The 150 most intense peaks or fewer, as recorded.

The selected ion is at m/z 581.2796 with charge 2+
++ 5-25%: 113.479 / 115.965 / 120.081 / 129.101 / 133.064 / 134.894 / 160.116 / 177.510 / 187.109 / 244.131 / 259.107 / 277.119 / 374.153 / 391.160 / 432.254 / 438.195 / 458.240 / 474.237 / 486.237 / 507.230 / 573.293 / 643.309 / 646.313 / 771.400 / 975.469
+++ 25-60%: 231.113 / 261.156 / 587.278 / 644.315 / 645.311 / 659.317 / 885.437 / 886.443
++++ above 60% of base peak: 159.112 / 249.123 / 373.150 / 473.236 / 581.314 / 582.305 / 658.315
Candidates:
- EFNLANPDNK (0.99)
Molecular formula: C50H76N14O18
Error: -1.3 ppm
Cleavages seen: 6 of 9
Neutral mass: 1160.545 Da
Order taken from the database: E1-F2, P7-D8, N9-K10
What each peak is: 120.081 imm(F), 129.101 y1-H2O, 244.131 y2-NH3, 249.123 a2, 259.107 b2-H2O, 261.156 y2, 277.119 b2, 373.150 b3-H2O, 374.153 b3-H2O 13C, 391.160 b3, 473.236 y4, 474.237 y4 13C, 486.237 b4-H2O, 587.278 y5, 658.315 y6, 659.317 y6 13C, 771.400 y7, 885.437 y8, 886.443 y8 13C

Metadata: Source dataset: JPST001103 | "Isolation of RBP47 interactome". Material from Arabidopsis thaliana was analysed. Sample conditions: material: leaf; extract: anti-GFP immunoprecipitate, on-bead tryptic digest. The protease used was trypsin. Spectra were acquired on LTQ Orbitrap.